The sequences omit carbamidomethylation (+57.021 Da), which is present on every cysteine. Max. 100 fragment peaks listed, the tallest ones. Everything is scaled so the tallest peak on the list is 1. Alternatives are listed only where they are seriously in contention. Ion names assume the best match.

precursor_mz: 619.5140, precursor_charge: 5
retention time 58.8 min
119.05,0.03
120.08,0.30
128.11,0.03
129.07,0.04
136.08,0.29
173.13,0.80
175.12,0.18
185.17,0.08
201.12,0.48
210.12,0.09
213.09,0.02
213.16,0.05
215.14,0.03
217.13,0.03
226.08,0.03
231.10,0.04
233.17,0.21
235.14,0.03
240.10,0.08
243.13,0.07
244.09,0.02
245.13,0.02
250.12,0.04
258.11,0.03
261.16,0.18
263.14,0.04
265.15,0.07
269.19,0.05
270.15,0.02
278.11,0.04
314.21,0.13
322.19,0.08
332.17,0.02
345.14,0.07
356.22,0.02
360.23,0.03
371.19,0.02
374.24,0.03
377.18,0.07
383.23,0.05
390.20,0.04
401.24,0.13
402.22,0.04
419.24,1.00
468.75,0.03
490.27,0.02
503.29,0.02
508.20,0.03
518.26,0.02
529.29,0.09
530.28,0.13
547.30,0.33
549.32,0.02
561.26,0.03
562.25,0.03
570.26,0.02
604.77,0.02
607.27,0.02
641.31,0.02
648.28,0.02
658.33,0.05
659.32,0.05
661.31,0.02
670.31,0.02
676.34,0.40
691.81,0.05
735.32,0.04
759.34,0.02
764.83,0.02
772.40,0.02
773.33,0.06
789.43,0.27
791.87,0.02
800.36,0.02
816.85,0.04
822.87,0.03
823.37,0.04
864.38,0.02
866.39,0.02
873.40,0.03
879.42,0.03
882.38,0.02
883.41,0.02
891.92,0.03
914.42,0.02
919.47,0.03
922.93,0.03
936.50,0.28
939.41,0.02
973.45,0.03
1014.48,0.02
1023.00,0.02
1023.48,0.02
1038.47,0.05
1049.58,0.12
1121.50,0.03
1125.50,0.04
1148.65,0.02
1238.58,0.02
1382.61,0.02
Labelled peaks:
ion	m/z
y(1)	175.12
y(2)	322.19
y(3)	419.24
y(3)^2+	210.12
y(4)	547.30
y(5)	676.34
y(6)	789.43
y(7)	936.50
y(7)^2+	468.75
y(8)	1049.58
y(9)	1148.65
b(2)	201.12
b(3)	314.21
b(4)	401.24
b(12)^2+	670.31
b(16)^2+	891.92
b(17)^2+	973.45
b(18)^2+	1023.00
y(3)-17	402.22
y(4)-18	529.29
y(4)-17	530.28
y(5)-18	658.33
y(5)-17	659.32
y(6)-17	772.40
y(7)-17	919.47
b(4)-18	383.23
b(12)-18^2+	661.31
b(16)-17^2+	883.41
b(18)-17^2+	1014.48
a(2)	173.13
int VI-28	185.17
int TE-18	213.09
int VI	213.16
int LE-28	215.14
int PF-28	217.13
int EN-18	226.08
int TE	231.10
int IF-28	233.17
int YV-28	235.14
int EQ-18	240.10
int LE	243.13
int EN	244.09
int PF	245.13
int NY-28	250.12
int EQ	258.11
int IF	261.16
int YV	263.14
int NY	278.11
int TEN	345.14
int VIF	360.23
int LEQ	371.19
int IFL	374.24
int NYV	377.18
int FLE	390.20
int NYVI	490.27
int IFLE	503.29
int TENY	508.20
int FLEQ	518.26
int PSYYH	648.28
imm(F)	120.08
imm(Y)	136.08
Putative peptide: SLLSPSYYHSFGVTENYVIFLEQPFR
Match probability: 99%
Mods: none; Theoretical neutral mass: 3092.5284 Da; Bonds covered: 14 of 25

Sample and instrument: The sample was sourced from Homo sapiens. Digestion protease: trypsin. Method used for fragmentation: HCD.